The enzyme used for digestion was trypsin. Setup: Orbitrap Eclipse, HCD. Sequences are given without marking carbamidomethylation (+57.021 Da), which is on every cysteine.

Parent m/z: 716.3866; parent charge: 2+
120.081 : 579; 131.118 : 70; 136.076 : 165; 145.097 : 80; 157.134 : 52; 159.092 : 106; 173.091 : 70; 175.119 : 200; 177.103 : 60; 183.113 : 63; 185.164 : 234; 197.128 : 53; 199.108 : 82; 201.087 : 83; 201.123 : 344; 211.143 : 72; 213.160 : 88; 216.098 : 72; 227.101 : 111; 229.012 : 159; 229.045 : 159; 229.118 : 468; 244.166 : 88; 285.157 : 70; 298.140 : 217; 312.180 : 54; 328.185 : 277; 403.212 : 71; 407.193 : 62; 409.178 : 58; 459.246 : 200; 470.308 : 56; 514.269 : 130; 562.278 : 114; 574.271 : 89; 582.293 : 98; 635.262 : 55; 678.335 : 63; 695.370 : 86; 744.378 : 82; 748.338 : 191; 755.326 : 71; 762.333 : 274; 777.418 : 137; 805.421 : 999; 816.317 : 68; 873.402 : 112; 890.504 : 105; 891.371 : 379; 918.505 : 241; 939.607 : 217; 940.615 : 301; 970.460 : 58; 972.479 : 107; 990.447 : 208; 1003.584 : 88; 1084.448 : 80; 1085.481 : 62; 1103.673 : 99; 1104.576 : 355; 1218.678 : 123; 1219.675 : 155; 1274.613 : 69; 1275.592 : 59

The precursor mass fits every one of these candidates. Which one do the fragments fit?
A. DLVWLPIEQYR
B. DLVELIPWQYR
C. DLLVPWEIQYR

A, DLVWLPIEQYR. Matches (b and y ions) = 8 for A, 4 for B and 2 for C.

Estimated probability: 99%
Annotation:
- imm(Y), 136.076
- imm(W), 159.092
- y(1), 175.119
- a(2), 201.123
- b(2), 229.118
- b(3), 328.185
- y(6) 2+, 403.212
- b(4), 514.269
- y(6), 805.421
- y(7), 918.505
- y(8), 1104.576